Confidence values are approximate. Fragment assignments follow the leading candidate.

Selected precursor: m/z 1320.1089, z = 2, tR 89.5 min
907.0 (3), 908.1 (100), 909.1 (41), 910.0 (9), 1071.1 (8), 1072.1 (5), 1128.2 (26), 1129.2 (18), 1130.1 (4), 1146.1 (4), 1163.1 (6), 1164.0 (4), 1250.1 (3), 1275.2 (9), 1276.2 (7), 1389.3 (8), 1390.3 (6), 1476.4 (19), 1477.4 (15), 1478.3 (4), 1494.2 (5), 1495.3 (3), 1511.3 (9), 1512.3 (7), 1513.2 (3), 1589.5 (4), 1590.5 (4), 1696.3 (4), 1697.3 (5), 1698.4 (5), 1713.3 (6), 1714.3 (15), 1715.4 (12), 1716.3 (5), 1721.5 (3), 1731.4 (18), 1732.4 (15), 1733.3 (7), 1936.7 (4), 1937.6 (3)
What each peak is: 908.1 is y6; 909.1 is y6 isotope; 1071.1 is y7; 1072.1 is y7 isotope; 1128.2 is y8; 1129.2 is y8 isotope; 1146.1 is b9-NH3; 1163.1 is b9; 1164.0 is b9 isotope; 1250.1 is b10; 1275.2 is y9; 1276.2 is y9 isotope; 1389.3 is y10; 1390.3 is y10 isotope; 1476.4 is y11; 1477.4 is y11 isotope; 1494.2 is b12-NH3; 1495.3 is b12-NH3 isotope; 1511.3 is b12; 1512.3 is b12 isotope; 1589.5 is y12; 1590.5 is y12 isotope; 1713.3 is b14-H2O; 1714.3 is b14-NH3; 1715.4 is b14-NH3 isotope; 1731.4 is b14; 1732.4 is b14 isotope; 1936.7 is y15; 1937.6 is y15 isotope
Possible identities:
1. NEC(cam)LWTDMLSNFGYPGYQSK(tmt) (prob. 90%)
PTMs: carbamidomethylation on C3 and a TMT 6/10/11-plex tag on K20
Theoretical neutral mass: 2638.2035 Da
Error: -0.1 ppm
Bonds covered: 8 of 19
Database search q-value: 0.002
From protein: Metalloproteinase inhibitor 3 (TIMP3, P35625)
Species: Homo sapiens
Observed mass: 2638.203 Da
Order not fixed by the main ion series: N1-W5, T6-M8, P15-K20

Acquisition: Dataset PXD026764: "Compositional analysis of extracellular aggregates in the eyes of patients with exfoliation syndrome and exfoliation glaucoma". Organism of origin: Homo sapiens. Lens capsule and aqueous humor from cataract surgery patients with exfoliation syndrome or exfoliation glaucoma were compared with cataract controls using TMT proteomics. The aim was to define the composition of exfoliation material and find biomarkers. Experimental condition: material: lens capsule; fraction: 29% acetonitrile elution step. The protease used was trypsin. Fragmentation by CID; spectra measured on Orbitrap Fusion. Fragment m/z values are accurate only to about 0.5.